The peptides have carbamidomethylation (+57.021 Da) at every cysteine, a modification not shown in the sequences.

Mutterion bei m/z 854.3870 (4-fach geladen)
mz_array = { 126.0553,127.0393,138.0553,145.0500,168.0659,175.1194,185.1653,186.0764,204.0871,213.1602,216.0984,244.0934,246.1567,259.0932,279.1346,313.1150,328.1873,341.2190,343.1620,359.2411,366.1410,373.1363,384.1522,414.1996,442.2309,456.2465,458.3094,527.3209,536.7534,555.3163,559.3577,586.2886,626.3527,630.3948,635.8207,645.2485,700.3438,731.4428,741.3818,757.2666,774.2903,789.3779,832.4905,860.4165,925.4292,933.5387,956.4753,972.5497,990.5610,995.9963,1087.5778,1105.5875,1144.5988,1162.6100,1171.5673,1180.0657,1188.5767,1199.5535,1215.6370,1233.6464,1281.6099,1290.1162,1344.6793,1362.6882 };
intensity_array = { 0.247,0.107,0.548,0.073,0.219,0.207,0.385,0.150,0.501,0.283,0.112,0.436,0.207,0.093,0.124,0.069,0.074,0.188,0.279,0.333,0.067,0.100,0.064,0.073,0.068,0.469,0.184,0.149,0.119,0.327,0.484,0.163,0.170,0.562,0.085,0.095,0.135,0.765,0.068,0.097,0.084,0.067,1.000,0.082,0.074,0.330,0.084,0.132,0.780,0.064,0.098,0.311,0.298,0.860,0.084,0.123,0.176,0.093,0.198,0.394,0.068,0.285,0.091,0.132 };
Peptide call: no confident match
Precursor neutral mass: 3413.519 Da

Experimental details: The sample: organism: Mus musculus; material: brain; treatment: hexosaminidase. The protease here was trypsin. Instrument: Orbitrap Fusion Lumos (fragmentation by HCD).